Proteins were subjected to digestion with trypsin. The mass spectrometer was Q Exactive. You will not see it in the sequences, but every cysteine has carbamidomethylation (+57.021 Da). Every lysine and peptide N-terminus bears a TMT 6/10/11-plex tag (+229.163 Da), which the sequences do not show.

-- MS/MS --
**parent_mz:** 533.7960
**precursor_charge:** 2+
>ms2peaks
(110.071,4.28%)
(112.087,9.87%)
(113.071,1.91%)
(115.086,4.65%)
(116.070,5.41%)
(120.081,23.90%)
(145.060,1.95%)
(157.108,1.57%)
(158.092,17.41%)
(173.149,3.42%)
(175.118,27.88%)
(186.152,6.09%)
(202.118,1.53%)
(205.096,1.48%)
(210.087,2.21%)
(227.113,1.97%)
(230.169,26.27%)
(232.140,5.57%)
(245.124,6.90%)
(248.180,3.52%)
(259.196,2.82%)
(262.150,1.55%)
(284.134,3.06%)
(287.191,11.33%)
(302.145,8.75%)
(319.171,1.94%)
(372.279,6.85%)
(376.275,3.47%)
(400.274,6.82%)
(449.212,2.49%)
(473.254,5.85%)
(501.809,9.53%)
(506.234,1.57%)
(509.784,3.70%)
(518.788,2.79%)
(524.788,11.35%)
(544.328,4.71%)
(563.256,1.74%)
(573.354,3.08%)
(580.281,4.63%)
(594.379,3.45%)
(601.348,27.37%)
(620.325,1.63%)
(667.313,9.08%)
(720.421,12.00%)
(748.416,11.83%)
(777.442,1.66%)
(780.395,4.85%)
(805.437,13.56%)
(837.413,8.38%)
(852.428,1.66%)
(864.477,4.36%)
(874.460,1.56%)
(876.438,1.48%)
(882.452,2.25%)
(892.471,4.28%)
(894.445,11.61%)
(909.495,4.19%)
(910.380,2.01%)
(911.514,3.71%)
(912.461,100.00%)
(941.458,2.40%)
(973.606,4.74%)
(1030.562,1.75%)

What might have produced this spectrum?
GLSGGFGSR
P(correct): 99%
Lower-ranked matches: none

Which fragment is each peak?
ion	m/z
y1	175.118
b5	601.348
tag ion	230.169
immonium F	120.081
y1-NH3	158.092
b7	805.437
a6	720.421
b6	748.416
precursor-H2O++	524.788
b1	287.191
immonium R-NH3	112.087
y7	667.313
y3-NH3	302.145
y2-NH3	245.124
a2	372.279
b2	400.274
y8	780.395
b4	544.328
y6	580.281
a8	864.477
b8	892.471
a5	573.354
a1	259.196
y4-NH3	449.212
internal SG	145.060
y3	319.171
y6-NH3	563.256
a7	777.442
y1-H2O	157.108
y5-NH3	506.234
b8-H2O	874.460
y2	262.150
internal GF	205.096